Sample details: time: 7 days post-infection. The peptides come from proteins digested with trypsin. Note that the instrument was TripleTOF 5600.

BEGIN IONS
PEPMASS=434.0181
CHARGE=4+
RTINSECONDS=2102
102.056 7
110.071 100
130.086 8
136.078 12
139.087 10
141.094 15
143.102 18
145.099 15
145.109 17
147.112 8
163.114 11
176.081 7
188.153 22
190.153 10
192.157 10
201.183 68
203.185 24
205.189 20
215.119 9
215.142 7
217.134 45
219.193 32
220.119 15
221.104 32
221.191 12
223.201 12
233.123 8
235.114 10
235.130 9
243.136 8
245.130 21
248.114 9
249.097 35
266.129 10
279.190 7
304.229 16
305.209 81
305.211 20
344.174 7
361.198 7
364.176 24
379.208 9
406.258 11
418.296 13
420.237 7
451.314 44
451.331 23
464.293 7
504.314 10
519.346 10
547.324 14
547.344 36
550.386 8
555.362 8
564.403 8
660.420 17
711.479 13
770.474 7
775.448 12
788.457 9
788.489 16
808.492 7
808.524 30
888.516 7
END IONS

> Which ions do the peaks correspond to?
E immonium 102.056, H immonium 110.071, whole tag 305.211, int. LQH 379.208, a1 406.258, y1 451.314, a2 519.346, b2 547.344, y2 564.403, b3 660.420, y3 711.479, b4-H2O 770.474, b4 788.489, y4 808.524

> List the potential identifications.
[iTRAQ8plex]-ELLQHPFLK[iTRAQ8plex]
Reliability: very high

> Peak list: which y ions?
y1, y2, y3 and y4.

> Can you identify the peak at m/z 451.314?
Identity of m/z 451.314: y1 - the last residue (K), charge 1+.